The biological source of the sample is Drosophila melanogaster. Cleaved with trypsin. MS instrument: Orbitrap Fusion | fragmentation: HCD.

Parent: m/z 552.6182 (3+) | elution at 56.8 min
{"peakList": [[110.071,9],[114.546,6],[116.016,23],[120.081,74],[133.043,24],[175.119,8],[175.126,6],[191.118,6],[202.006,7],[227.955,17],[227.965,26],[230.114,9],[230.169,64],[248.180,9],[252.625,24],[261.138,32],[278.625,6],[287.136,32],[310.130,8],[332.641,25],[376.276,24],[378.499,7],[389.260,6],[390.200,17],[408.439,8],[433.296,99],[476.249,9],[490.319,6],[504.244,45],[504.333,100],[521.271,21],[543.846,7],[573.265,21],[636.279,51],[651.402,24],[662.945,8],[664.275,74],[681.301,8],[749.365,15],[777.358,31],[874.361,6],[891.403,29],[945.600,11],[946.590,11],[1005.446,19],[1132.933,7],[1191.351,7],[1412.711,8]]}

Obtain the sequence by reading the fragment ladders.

In neutral form, the 3+ precursor at m/z 552.6182 has a mass of 1654.833 Da.

From a start of water plus a proton (19.018), the y ions read from the C-terminal end:
y1 376.276: +357.258 = K(+229.16)
y2 433.296: +57.020 = G
y3 504.333: +71.037 = A
y4 651.402: +147.069 = F
Subtract the last y ion from the whole peptide (MH+): 1004.44 = a stretch of undetermined residues

b series from the N-terminal end, starting value H+ (1.007):
b1 390.200: +389.193 = C(+57.02) with the terminal +229.16
b2 504.244: +114.044 = N
b3 664.275: +160.031 = C(+57.02)
b4 777.358: +113.083 = L/I
b5 891.403: +114.045 = N
b6 1005.446: +114.043 = N

The spectrum matches [TMT6plex]-C[Carbamidomethyl]NC[Carbamidomethyl]LNNFAGK[TMT6plex], whose calculated mass is 1654.833 Da. These steps cannot tell L from I.

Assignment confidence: high, 99%
Interpreted peaks: 504.333: y3, 433.296: y2, 120.081: imm F, 664.275: b3, 230.169: cleaved tag, 636.279: a3, 504.244: b2, 777.358: b4, 891.403: b5, 376.276: y1, 133.043: imm C(cam), 651.402: y4, 1005.446: b6, 390.200: b1, 749.365: a4, 476.249: a2